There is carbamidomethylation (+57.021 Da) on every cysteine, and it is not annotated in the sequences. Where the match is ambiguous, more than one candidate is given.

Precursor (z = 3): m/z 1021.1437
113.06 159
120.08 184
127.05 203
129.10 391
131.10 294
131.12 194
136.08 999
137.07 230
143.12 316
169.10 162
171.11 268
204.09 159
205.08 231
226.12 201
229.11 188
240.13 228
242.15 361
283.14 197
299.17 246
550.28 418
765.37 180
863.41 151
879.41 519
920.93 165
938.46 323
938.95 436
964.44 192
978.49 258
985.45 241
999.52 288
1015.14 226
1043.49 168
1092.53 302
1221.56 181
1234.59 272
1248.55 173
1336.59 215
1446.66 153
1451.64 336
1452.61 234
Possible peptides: unidentified
Observed mass: 3060.409 Da

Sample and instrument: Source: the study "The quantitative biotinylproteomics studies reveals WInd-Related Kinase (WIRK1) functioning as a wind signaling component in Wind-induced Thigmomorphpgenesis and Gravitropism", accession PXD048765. Taxonomy: Arabidopsis thaliana. Arabidopsis transgenic plants expressing TurboID alone or fused to MKK1 or MKK2 were grown with biotin and estradiol, given a short wind treatment, and analysed by proximity-labeling biotinylproteomics with 15N/14N metabolic labeling. The aim was to find proteins near MKK1 and MKK2 in wind force signaling. Conditions of this sample: material: aerial parts; treatment: wind 4 m/s for 5 min; genotype: MKK1-TurboID transgenic. The experiment used Orbitrap Fusion Lumos as its mass spectrometer.